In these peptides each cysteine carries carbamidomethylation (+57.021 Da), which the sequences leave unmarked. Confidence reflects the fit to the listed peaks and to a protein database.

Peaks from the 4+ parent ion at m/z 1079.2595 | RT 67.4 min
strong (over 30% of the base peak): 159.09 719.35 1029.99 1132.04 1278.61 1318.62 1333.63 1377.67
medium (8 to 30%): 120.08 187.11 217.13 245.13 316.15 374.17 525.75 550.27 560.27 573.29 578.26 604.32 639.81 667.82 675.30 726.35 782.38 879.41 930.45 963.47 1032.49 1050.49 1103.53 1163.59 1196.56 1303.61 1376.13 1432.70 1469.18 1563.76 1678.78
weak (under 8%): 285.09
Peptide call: RSNVFDPFSLDVWDPFEGFPFSTGHVPSSGGESSAIANTR
Match confidence: highly likely, 90%
Chemical formula: C194H277N51O62 | Theoretical neutral mass: 4313.0090 Da | Error: -0.0 ppm | Neutral mass: 4313.009 Da | Order taken from the database: R1-F5, P7-F8, P15-F16, P20-H25, P27-R40
Fragment matches: [(1333.63, "y14"), (1432.70, "y15"), (1029.99, "y21(2+)"), (1103.53, "y22(2+)"), (1132.04, "y23(2+)"), (1196.56, "y24(2+)"), (1318.62, "y26(2+)"), (879.41, "y26(3+)"), (1376.13, "y27(2+)"), (1469.18, "y28(2+)"), (604.32, "b5"), (719.35, "b6"), (963.47, "b8"), (1050.49, "b9"), (525.75, "b9(2+)"), (1163.59, "b10"), (1278.61, "b11"), (639.81, "b11(2+)"), (1377.67, "b12"), (1563.76, "b13"), (782.38, "b13(2+)"), (1678.78, "b14"), (1032.49, "b9-18"), (573.29, "b10-18(2+)"), (217.13, "int(PF-28)"), (245.13, "int(PF)"), (316.15, "int(SLD)"), (374.17, "int(PFE)"), (560.27, "int(PFSLD)"), (578.26, "int(PFEGF)"), (120.08, "F immonium"), (159.09, "W immonium")]

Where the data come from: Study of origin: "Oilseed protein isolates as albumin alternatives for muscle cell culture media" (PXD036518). The study tests bulk oilseed protein isolates from rapeseed, cottonseed and soybean as cheap replacements for recombinant albumin in serum-free media for bovine muscle stem cells. The isolates were characterized by shotgun proteomics to relate their protein composition to their function in culture. Sample details: organism: Glycine max; material: soybean protein isolate; extract: alkaline extraction, acid precipitation, soluble at pH 7.2, ultrafiltration 3 kDa. Protein cleavage by trypsin. The measurements used Orbitrap Exploris 480 as the mass spectrometer and HCD for fragmentation.